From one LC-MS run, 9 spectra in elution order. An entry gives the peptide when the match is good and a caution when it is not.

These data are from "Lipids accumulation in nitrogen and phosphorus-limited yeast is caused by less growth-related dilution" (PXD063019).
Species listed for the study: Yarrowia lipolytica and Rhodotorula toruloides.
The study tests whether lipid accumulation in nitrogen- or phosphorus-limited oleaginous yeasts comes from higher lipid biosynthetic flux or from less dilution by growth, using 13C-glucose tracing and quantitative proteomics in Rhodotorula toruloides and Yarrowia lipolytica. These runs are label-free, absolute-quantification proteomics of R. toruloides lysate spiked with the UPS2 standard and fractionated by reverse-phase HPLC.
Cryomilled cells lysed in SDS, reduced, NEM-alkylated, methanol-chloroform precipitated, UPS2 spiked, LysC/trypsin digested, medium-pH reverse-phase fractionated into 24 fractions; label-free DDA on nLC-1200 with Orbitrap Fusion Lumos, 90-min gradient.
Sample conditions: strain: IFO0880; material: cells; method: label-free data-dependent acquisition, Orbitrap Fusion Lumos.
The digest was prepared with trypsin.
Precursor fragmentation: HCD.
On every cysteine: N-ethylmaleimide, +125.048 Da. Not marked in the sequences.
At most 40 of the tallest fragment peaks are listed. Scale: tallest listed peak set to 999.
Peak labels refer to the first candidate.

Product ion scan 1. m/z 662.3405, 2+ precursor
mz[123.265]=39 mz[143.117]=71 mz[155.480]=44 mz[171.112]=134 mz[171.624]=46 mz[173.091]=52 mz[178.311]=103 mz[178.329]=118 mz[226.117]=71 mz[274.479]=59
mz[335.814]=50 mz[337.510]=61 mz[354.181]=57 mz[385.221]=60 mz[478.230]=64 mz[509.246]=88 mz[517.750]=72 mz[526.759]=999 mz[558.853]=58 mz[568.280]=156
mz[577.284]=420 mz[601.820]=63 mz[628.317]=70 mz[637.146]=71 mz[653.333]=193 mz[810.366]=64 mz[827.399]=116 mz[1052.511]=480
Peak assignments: no assignments
Proposed peptides: none found

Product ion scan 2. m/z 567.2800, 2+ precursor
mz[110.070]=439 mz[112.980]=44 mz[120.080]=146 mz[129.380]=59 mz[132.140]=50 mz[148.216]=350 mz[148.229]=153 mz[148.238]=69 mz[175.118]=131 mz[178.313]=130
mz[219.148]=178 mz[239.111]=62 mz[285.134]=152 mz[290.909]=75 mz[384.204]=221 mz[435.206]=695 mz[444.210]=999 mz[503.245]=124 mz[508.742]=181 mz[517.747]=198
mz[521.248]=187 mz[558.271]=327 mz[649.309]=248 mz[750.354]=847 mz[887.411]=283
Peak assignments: 110.070 (Imm-H), 120.080 (Imm-F), 175.118 (y1), 219.148 (a2), 239.111 (internal HT), 285.134 (internal FH), 384.204 (b3), 435.206 (y7-H2O++), 444.210 (y7++), 503.245 (y4-H2O), 508.742 (y8-H2O++), 517.747 (y8++), 521.248 (y4), 558.271 (prec-H2O++), 649.309 (y5), 750.354 (y6), 887.411 (y7)
Proposed peptides:
1) VFHTQSQMR - highly likely

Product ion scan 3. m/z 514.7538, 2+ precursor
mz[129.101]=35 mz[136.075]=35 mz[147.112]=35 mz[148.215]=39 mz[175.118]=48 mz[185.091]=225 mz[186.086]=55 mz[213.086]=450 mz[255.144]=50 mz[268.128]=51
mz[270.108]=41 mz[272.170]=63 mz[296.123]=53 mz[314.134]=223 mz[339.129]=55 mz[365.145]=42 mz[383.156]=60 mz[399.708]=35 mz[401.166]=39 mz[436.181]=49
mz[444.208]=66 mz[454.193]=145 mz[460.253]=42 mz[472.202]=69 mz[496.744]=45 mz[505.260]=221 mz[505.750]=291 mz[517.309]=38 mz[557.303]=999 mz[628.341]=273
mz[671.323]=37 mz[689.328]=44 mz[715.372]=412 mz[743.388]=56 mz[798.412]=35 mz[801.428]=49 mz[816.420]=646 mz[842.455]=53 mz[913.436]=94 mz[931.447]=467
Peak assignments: no assignments
Proposed peptides: not identified

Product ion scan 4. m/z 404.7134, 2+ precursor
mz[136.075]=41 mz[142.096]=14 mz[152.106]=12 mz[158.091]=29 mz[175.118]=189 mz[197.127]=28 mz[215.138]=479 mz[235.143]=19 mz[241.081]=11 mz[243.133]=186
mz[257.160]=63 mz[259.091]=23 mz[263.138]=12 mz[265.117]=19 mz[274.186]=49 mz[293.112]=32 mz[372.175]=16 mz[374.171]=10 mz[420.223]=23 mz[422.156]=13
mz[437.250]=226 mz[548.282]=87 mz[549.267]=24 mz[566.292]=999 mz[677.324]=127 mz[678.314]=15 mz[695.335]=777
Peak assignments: no assignments
Proposed peptides: no reliable match

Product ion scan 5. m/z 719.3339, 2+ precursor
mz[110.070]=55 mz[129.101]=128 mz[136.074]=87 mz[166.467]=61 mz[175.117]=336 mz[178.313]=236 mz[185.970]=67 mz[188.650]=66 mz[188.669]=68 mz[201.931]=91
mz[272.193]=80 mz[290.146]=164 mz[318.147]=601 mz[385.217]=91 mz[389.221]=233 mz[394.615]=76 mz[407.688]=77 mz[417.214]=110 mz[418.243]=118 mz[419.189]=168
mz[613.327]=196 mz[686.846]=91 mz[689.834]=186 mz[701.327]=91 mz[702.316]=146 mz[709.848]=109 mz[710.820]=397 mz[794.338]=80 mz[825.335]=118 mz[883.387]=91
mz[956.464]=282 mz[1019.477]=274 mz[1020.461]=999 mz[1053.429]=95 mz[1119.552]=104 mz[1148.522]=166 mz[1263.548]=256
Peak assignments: 136.074 (Imm-Y), 175.117 (y1), 290.146 (y2), 385.217 (b3), 419.189 (y3), 613.327 (b5), 710.820 (prec-NH3++), 825.335 (y6), 1019.477 (b8), 1053.429 (y8), 1148.522 (b9), 1263.548 (b10)
Proposed peptides:
1) RIDIDQYDEDR - highly likely

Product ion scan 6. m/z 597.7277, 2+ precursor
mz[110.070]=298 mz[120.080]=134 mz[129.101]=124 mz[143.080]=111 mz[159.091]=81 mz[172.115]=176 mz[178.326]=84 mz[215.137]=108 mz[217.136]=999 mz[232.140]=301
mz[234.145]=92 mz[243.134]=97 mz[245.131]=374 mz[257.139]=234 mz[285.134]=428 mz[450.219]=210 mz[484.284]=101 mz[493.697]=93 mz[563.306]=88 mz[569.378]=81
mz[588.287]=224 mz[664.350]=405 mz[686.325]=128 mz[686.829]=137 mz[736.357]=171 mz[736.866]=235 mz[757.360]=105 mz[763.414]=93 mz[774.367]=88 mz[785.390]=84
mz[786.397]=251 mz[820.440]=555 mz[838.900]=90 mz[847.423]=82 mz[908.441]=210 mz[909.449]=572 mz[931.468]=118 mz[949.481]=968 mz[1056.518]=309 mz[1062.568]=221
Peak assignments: no assignments
Proposed peptides: unassigned

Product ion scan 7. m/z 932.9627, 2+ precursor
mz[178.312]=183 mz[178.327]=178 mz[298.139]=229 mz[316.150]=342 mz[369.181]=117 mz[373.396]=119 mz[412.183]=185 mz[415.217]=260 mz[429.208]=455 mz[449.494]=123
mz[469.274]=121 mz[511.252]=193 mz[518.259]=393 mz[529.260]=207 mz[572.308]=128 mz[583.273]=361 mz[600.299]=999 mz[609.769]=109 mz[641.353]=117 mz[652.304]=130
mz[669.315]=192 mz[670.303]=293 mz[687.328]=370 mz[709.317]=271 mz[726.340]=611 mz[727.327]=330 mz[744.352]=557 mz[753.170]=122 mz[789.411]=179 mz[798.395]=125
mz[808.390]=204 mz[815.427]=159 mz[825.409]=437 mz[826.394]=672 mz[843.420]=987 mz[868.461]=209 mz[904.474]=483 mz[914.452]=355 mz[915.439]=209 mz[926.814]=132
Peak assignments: no assignments
Proposed peptides: none found

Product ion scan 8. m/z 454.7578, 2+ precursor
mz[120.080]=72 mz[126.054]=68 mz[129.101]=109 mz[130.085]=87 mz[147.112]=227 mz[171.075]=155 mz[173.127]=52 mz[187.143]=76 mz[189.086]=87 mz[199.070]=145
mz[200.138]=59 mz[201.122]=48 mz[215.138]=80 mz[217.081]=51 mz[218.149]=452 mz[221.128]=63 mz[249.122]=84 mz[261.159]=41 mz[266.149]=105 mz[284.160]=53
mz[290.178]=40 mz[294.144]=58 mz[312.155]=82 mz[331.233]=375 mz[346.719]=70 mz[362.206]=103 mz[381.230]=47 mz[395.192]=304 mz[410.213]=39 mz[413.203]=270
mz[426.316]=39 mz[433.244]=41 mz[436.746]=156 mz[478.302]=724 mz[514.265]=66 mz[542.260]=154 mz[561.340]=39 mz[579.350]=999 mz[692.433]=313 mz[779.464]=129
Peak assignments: 120.080 (Imm-F), 129.101 (y1-H2O), 130.085 (y1-NH3), 147.112 (y1), 187.143 (internal LT-CO), 189.086 (a2), 199.070 (b2-H2O), 200.138 (y2-H2O), 201.122 (y2-NH3), 215.138 (internal LT), 217.081 (b2), 218.149 (y2), 221.128 (internal TF-CO), 249.122 (internal TF), 261.159 (internal FL), 290.178 (y5++), 312.155 (b3-H2O), 331.233 (y3), 346.719 (y6++), 362.206 (internal LTF), 381.230 (y7-H2O++), 413.203 (b4-H2O), 433.244 (internal TFLA), 478.302 (y4), 561.340 (y5-H2O), 579.350 (y5), 692.433 (y6), 779.464 (y7)
Proposed peptides:
1) ESLTFLAK - almost certain

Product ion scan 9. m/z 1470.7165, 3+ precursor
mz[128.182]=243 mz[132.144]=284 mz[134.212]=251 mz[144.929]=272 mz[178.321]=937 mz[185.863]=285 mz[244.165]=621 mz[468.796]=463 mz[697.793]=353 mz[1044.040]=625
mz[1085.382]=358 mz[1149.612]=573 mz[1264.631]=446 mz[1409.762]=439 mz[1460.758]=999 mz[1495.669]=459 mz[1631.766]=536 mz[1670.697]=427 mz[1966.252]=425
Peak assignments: no assignments
Proposed peptides: not identified